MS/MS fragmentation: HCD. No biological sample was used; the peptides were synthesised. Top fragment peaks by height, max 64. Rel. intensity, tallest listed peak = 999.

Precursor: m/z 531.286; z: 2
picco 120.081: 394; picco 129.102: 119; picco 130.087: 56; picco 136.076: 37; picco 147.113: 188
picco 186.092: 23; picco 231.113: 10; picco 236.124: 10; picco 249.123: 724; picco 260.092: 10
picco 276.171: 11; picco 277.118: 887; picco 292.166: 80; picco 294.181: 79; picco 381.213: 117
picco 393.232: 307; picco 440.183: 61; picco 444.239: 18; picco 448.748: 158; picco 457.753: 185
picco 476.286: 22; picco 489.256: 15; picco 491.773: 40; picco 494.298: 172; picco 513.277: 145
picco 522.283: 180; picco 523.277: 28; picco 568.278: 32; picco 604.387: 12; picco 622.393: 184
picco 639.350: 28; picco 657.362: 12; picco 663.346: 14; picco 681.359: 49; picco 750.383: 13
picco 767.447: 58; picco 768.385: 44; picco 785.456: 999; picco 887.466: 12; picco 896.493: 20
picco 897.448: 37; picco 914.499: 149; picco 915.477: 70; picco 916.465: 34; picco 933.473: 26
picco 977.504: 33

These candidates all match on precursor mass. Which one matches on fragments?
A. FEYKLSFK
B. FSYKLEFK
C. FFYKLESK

Choose A, FEYKLSFK. Matches among the b and y ions: 13 for A, 7 for B and 4 for C.

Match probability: 0.99
Ion assignments: 120.081 (imm. F), 129.102 (y1-H2O), 130.087 (y1-NH3), 136.076 (imm. Y), 147.113 (y1), 249.123 (a2), 276.171 (y2-H2O), 277.118 (b2), 292.166 (int YK), 294.181 (y2), 381.213 (y3), 393.232 (y6^2+), 440.183 (b3), 448.748 (y7-H2O^2+), 457.753 (y7^2+), 476.286 (y4-H2O), 494.298 (y4), 522.283 (p-H2O^2+), 568.278 (b4), 604.387 (y5-H2O), 622.393 (y5), 663.346 (b5-H2O), 681.359 (b5), 750.383 (b6-H2O), 767.447 (y6-H2O), 785.456 (y6), 896.493 (y7-H2O), 897.448 (b7-H2O), 914.499 (y7)